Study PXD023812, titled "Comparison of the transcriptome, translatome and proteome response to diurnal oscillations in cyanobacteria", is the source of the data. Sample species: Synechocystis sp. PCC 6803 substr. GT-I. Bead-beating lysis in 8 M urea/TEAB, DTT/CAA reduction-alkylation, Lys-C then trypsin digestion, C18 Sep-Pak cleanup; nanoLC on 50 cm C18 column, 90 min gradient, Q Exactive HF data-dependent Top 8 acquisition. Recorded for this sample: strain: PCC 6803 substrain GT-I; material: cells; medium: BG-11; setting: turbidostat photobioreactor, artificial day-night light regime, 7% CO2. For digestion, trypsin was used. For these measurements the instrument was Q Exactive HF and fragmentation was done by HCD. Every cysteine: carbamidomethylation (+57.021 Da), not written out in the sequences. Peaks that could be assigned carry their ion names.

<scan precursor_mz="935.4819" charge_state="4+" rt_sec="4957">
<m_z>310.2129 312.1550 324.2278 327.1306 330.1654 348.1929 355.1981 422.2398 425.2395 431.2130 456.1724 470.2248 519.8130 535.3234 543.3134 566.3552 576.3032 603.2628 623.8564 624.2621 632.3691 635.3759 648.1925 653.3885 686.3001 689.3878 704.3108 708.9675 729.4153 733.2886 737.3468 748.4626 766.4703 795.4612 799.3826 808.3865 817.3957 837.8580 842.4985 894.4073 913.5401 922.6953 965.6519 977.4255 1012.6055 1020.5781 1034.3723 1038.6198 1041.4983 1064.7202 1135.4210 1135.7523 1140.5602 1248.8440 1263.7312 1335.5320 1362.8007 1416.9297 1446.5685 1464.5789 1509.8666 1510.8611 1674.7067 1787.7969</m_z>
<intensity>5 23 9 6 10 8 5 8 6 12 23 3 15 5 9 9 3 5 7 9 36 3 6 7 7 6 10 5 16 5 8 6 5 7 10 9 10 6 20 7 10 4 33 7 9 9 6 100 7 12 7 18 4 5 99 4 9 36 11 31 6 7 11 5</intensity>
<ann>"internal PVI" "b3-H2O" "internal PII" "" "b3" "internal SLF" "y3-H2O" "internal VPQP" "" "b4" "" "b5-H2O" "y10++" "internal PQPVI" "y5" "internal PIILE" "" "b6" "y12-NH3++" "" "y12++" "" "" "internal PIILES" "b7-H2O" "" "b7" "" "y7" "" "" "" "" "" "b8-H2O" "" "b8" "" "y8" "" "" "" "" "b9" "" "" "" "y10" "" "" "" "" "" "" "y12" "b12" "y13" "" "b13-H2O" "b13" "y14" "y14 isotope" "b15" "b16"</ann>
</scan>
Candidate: DTLTGDTLCDDQEPIILESLFVPQPVISVAVEPK - confident, 99%
Modifications: only the fixed ones
Chemical formula: C166H268N38O57S
Monoisotopic mass: 3737.8961 Da
Mass error: +0.6 ppm
Explained intensity: 66%
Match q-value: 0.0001
Precursor neutral mass: 3737.898 Da